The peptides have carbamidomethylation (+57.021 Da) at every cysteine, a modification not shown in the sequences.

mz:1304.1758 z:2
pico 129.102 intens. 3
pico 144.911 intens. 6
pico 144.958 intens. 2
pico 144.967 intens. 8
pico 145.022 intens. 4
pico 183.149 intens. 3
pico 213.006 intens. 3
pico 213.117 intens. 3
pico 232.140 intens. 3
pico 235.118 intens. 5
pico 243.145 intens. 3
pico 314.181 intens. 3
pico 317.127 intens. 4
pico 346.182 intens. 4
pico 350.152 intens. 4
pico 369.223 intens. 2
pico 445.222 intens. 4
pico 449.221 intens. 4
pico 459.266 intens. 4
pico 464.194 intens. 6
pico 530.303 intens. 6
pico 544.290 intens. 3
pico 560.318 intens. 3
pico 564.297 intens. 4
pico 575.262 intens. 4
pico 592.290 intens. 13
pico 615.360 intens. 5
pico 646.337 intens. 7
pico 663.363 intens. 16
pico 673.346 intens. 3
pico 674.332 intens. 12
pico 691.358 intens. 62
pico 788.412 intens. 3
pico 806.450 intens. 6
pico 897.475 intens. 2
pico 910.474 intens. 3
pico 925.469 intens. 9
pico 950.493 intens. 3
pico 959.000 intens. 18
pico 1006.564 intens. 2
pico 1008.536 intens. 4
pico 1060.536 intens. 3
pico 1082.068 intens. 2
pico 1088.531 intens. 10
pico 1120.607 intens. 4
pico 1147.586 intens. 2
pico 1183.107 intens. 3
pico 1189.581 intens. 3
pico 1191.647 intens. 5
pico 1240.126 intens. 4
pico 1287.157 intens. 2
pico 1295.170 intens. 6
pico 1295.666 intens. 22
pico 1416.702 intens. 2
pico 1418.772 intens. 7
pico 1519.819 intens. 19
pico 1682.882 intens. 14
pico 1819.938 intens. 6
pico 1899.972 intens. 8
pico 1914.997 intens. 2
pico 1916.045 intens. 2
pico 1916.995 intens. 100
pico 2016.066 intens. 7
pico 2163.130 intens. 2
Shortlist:
1. KNAMFVPHYTLNANSIIYALNGR, almost certain, 99%
Mods: none
Theoretical neutral mass: 2606.3428 Da
Matched intensity: 89%
Cleavages seen: 19 of 22
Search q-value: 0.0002
Species: Glycine max
Residues whose order the peaks leave open: L11-N12, S15-I16, G22-R23
Matched peaks: y2 (232.14), PH internal (235.12), b2 (243.15), b3 (314.18), NAM internal (317.13), y3 (346.18), AMF internal (350.15), b4 (445.22), AMFV internal (449.22), y4 (459.27), NAMF internal (464.19), y5 (530.30), a5 (564.30), b5-NH3 (575.26), b5 (592.29), a6 (663.36), b6-H2O (673.35), b6-NH3 (674.33), b6 (691.36), b7 (788.41), y7 (806.45), a8 (897.48), y16²⁺ (910.47), b8 (925.47), y17-NH3²⁺ (950.49), y17²⁺ (959.00), y9 (1006.56), y18²⁺ (1008.54), a9 (1060.54), y19²⁺ (1082.07), b9 (1088.53), y10 (1120.61), y20²⁺ (1147.59), y21²⁺ (1183.11), b10 (1189.58), y11 (1191.65), y22²⁺ (1240.13), precursor-H2O²⁺ (1295.17), precursor-NH3²⁺ (1295.67), b12 (1416.70), y13 (1418.77), y14 (1519.82), y15 (1682.88), y16 (1819.94), y17-NH3 (1899.97), b17 (1915.00), y17 (1917.00), y18 (2016.07), y19 (2163.13)

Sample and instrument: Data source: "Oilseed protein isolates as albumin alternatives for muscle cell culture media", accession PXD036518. Sample conditions: organism: Glycine max; material: soybean protein isolate; extract: alkaline extraction, acid precipitation, soluble at pH 7.2, ultrafiltration 3 kDa. The proteins were cleaved with trypsin. Fragmentation by HCD; spectra measured on Orbitrap Exploris 480.